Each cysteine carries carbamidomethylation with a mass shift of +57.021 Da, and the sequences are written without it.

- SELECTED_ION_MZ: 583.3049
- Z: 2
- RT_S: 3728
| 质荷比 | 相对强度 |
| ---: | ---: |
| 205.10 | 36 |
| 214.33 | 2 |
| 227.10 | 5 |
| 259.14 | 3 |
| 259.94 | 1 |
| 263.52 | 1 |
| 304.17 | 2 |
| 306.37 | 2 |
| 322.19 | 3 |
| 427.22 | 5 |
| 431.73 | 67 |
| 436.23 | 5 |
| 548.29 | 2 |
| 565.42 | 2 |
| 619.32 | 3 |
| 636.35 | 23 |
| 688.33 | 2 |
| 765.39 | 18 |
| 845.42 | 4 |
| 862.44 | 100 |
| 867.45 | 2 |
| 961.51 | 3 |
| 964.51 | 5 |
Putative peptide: GFVPEK(+72.02)NFR
Assignment confidence: 90%
Formula: C54H80N14O15
Monoisotopic mass: 1164.5928 Da
Precursor error: +2.1 ppm
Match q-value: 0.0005
Protein: Thyroid hormone receptor-associated protein 3 (THRAP3, Q9Y2W1)
Location: 514-522
Species: Homo sapiens
Measured neutral mass: 1164.595 Da
Order not fixed by the main ion series: G1-F2, F8-R9
Labelled peaks: 205.10 (b2) | 227.10 (int. PE) | 304.17 (b3) | 322.19 (y2) | 427.22 (int. PEK(+72.02)) | 431.73 (y6(2+)) | 436.23 (y3) | 619.32 (y4-NH3) | 636.35 (y4) | 688.33 (int. PEK(+72.02)NF) | 765.39 (y5) | 845.42 (y6-NH3) | 862.44 (y6) | 961.51 (y7)

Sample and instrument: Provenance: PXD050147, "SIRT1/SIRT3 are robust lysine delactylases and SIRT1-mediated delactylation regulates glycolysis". Sampled organism(s): Homo sapiens. The sample: strain: HepG2; material: cells; health: hepatoblastoma; genotype: wild type; extract: lysine lactylation peptide enrichment (pan anti-Kla). The peptides come from proteins digested with trypsin. Spectra were acquired by HCD fragmentation; the instrument was Q Exactive HF.